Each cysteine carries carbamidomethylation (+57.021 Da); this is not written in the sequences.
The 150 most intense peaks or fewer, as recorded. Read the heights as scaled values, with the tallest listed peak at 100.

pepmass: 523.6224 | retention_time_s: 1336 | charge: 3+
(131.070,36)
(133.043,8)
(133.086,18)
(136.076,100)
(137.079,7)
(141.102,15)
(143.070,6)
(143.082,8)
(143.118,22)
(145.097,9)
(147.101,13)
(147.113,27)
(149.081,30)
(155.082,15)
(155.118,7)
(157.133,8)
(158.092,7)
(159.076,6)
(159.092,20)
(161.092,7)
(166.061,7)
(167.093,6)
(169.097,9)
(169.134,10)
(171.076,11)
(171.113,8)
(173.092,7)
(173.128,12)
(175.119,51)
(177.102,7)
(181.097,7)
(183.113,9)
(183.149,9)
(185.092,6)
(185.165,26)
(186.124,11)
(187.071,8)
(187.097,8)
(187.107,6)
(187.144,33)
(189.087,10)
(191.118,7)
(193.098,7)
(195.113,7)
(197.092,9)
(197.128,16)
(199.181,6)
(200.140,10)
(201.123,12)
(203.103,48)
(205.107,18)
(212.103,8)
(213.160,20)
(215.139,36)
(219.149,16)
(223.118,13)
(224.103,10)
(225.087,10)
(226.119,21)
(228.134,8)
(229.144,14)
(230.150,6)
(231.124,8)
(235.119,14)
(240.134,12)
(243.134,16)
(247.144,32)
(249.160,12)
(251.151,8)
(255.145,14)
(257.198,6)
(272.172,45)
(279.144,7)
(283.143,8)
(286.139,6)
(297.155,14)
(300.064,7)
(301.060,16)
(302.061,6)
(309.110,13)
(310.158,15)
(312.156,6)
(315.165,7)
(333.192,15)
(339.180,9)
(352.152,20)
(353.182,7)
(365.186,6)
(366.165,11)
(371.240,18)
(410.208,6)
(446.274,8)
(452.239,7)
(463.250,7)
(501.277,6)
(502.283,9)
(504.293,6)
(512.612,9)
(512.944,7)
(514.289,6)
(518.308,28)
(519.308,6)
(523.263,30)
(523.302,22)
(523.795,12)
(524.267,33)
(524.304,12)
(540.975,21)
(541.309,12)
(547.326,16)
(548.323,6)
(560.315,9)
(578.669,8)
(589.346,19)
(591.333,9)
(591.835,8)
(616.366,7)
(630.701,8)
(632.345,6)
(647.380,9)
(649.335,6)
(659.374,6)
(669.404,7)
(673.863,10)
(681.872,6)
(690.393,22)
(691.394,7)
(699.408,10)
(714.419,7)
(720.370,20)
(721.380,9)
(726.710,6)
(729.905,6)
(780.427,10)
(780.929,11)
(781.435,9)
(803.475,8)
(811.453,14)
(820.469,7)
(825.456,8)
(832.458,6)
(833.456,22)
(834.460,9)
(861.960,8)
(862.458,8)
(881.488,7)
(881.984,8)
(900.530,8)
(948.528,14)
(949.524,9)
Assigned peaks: 175.12 -> y1+ +R; 272.17 -> y2+ +P; 371.24 -> y3+ +V; 186.12 -> y3++; 518.31 -> y4+ +F; 158.09 -> y1-NH3+; 255.15 -> y2-NH3+; 501.28 -> y4-NH3+; 519.31 -> y4+ isotope
Top candidate: MIAVAEPPLEFVPR
Reliability: fairly confident
Modifications: none
Formula: C73H117N17O19S
Explained intensity: 10%
Backbone bonds with an ion: 4 of 13
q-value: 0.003
From protein: Shattered (shtd, Q9VXV3)
Order not shown by the fragments: M1-E10

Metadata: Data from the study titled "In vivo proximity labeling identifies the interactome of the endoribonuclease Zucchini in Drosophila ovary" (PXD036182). The material is from Drosophila melanogaster. Recorded for this sample: material: ovary; genotype: transgenic Zucchini-TurboID; treatment: bait: Zucchini-TurboID; extract: streptavidin-enriched biotinylated peptides. Protease used: trypsin. For these measurements the instrument was Orbitrap Eclipse and fragmentation was done by HCD.